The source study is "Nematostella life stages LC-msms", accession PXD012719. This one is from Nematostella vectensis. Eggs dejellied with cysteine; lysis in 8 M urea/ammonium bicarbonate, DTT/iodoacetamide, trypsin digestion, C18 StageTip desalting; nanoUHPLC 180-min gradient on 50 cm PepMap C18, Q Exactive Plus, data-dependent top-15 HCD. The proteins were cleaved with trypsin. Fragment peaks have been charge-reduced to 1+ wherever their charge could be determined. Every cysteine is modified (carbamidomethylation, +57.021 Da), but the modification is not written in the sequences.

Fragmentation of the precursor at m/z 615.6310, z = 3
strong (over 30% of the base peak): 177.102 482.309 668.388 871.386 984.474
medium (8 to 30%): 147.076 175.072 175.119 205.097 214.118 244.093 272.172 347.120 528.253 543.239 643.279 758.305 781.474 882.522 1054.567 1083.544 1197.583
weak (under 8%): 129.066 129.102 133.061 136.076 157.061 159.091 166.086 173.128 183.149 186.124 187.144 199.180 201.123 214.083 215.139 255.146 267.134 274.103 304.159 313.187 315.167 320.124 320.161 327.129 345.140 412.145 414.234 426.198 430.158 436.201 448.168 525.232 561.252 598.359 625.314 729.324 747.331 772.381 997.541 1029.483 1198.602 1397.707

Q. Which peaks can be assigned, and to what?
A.
175.119  y1
177.102  a2
205.097  b2
304.159  y2
313.187  int(VNV)
315.167  int(TVN)
320.124  b3
327.129  int(DQT-18)
345.140  int(DQT)
414.234  int(TVNV)
436.201  y7^2
528.253  y4
643.279  y5
758.305  y6
871.386  y7
984.474  y8
1083.544  y9
1197.583  y10
1397.707  y12

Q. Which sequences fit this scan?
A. GFDQTVNVILDDSHER
Assignment confidence: confident, 99%

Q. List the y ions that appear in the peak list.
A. y1, y2, y4, y5, y6, y7, y8, y9, y10 and y12.

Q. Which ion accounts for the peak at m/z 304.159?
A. The peak at m/z 304.159 is assigned to y2, which represents the last 2 residues (ER), charge 1+.